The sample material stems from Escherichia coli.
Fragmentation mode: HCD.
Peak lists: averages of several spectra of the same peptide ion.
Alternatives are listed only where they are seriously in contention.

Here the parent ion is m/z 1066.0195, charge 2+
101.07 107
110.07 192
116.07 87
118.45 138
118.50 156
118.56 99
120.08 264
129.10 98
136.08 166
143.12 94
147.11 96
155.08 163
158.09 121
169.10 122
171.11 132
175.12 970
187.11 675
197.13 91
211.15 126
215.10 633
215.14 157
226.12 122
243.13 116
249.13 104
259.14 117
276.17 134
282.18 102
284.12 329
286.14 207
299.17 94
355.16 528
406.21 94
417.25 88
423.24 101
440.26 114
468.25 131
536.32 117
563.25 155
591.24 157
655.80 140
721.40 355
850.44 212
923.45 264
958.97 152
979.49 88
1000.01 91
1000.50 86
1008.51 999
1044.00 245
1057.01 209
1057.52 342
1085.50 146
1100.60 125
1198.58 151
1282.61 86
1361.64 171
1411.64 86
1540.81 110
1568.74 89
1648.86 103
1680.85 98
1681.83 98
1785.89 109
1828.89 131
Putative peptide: DVAPGEAIYITEEGQLFTR plus a sodium ion in place of a proton (+21.982 Da), site not determined - near certain, 99%
From protein: Amidophosphoribosyltransferase (purF, P0AG16) | Taxon: Escherichia coli
Annotated peaks: 175.12 y1+ | 276.17 y2+ | 423.24 y3+ | 536.32 y4+ | 721.40 y6+ | 850.44 y7+ | 979.49 y8+ | 1540.81 y13+ | 923.45 y16++ | 958.97 y17++ | 1008.51 y18++ | 215.10 b2+ | 286.14 b3+ | 591.24 b6+ | 158.09 y1-NH3+ | 259.14 y2-NH3+ | 406.21 y3-NH3+ | 187.11 a2+ | 563.25 a6+ | 1057.01 parent-H2O++ | 143.12 VA-CO internal | 155.08 PG internal | 169.10 AP internal | 171.11 VA internal | 197.13 IT-H2O internal | 215.14 IT internal | 226.12 APG internal | 249.13 FT internal | 299.17 GQL internal | 101.07 immonium Q | 120.08 immonium F | 136.08 immonium Y | 1057.52 parent-H2O++ 13C